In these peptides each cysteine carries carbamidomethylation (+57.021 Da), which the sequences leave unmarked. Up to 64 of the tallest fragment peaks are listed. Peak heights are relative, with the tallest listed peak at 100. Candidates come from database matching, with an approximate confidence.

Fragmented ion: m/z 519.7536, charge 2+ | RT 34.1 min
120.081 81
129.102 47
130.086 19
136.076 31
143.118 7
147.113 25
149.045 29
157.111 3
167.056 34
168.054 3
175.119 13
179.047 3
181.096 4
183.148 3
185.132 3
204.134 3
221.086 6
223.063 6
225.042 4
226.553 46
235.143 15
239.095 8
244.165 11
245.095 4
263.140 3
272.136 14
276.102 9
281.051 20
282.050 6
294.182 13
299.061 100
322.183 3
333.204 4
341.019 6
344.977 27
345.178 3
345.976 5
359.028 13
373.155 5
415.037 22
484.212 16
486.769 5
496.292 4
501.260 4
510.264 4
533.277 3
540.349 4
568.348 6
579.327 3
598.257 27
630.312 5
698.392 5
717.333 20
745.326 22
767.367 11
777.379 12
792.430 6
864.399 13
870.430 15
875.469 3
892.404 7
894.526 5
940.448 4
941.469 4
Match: RDPDNFFK (prob. 98%)
Modified residues: none
Elemental formula: C47H67N13O14
Observed mass: 1037.493 Da
Residues the ladder does not order: R1-D2, P3-D4
What each peak is:
ion	m/z
imm(F)	120.08
y1-H2O	129.10
y1-NH3	130.09
y1	147.11
b2	272.14
y2	294.18
b4	484.21
b5	598.26
a6	717.33
b6	745.33
y6	767.37
y7-H2O	864.40
b7	892.40

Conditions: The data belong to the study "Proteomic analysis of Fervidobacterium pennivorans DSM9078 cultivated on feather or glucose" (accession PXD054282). This one is from Fervidobacterium pennivorans DSM 9078. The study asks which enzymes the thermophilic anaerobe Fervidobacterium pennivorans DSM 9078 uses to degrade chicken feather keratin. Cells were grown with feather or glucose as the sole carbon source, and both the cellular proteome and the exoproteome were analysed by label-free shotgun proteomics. Sample conditions: strain: DSM 9078; genome: CP003260. The proteins had been digested by trypsin. What were the spectra measured on? Orbitrap Exploris 480.